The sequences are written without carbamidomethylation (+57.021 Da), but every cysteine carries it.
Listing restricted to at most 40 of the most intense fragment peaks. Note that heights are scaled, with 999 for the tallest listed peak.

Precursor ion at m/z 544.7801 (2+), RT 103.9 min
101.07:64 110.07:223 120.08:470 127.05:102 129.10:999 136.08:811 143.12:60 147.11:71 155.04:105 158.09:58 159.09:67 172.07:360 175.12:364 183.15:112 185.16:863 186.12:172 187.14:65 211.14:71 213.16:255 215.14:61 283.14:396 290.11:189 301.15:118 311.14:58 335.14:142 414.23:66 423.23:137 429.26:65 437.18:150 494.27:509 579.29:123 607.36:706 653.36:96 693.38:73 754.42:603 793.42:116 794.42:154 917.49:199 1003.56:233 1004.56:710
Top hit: GNYFLATFR, 0.99
Formula: C52H73N13O13
Calculated mass: 1087.5451 Da
Precursor error: +0.5 ppm
Protein: Sucrase-isomaltase, intestinal (Mgam2-ps, A0A571BDS5)
Species: Mus musculus
Observed mass: 1087.546 Da
Order not shown by the fragments: G1-N2, T7-F8
Peaks accounted for:
101.07 64 none
110.07 223 none
120.08 470 imm(F)
127.05 102 none
129.10 999 none
136.08 811 imm(Y)
143.12 60 none
147.11 71 none
155.04 105 b_2-NH3
158.09 58 y_1-NH3
159.09 67 none
172.07 360 b_2
175.12 364 y_1
183.15 112 none
185.16 863 none
186.12 172 none
187.14 65 none
211.14 71 none
213.16 255 none
215.14 61 none
283.14 396 none
290.11 189 none
301.15 118 none
311.14 58 int. YF
335.14 142 b_3
414.23 66 none
423.23 137 y_3
429.26 65 none
437.18 150 none
494.27 509 y_4
579.29 123 none
607.36 706 y_5
653.36 96 none
693.38 73 none
754.42 603 y_6
793.42 116 none
794.42 154 none
917.49 199 y_7
1003.56 233 none
1004.56 710 none

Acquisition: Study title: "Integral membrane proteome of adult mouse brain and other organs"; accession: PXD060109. Sample: Mus musculus. Digested with trypsin.